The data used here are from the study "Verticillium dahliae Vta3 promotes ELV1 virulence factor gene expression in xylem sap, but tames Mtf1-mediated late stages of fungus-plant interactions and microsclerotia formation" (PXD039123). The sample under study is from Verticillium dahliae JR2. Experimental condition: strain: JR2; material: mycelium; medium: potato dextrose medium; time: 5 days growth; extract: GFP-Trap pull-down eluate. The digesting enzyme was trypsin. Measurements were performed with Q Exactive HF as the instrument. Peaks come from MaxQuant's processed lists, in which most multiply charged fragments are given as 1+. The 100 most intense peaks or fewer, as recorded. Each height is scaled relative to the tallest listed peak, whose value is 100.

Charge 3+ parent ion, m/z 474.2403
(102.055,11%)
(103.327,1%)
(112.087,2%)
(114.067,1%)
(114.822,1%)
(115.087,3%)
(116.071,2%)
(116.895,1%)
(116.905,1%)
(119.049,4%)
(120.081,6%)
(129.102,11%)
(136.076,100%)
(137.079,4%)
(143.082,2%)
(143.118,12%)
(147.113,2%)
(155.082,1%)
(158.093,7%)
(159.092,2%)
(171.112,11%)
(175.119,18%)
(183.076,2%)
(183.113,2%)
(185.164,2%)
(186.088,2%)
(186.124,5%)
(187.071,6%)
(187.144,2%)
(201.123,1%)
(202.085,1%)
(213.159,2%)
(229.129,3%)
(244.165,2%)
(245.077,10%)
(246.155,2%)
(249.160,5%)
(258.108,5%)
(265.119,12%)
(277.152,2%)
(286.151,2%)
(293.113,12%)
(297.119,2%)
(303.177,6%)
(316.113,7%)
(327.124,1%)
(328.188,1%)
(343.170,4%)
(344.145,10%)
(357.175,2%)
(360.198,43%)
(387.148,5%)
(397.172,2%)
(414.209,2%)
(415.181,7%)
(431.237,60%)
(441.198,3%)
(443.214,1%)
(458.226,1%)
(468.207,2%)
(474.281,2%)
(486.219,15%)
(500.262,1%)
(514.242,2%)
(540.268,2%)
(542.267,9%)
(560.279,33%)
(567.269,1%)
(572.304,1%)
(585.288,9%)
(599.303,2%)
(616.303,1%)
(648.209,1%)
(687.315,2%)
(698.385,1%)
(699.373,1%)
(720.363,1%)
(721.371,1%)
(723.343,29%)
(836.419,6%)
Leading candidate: VAADEVLYEAGGAR
Match confidence: near certain, 99%
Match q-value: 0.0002
Residues the ladder does not order: V1-A2, A3-D4
Fragment ions:
136.076 → immonium Y
431.237 → y5
360.198 → y4
560.279 → y6
723.343 → y7
175.119 → y1
486.219 → b5
143.118 → a2
293.113 → internal YE
265.119 → internal YE-CO
102.055 → immonium E
171.112 → b2
245.077 → internal DE
344.145 → internal DEV
542.267 → y6-H2O
585.288 → b6
316.113 → internal ADE
158.093 → y1-NH3
415.181 → internal ADEV
303.177 → y3
836.419 → y8
187.071 → internal AD
387.148 → internal AADE
258.108 → internal AAD
249.160 → internal LY-CO
343.170 → y4-NH3
137.079 → immonium Y M+1
229.129 → y2-NH3
115.087 → internal AA-CO
213.159 → internal VL
357.175 → b4
246.155 → y2
286.151 → y3-NH3
468.207 → b5-H2O
277.152 → internal LY
185.164 → internal VL-CO
186.088 → internal AGG
414.209 → y5-NH3
112.087 → immonium R-NH3
143.082 → internal AA
567.269 → b6-H2O
458.226 → a5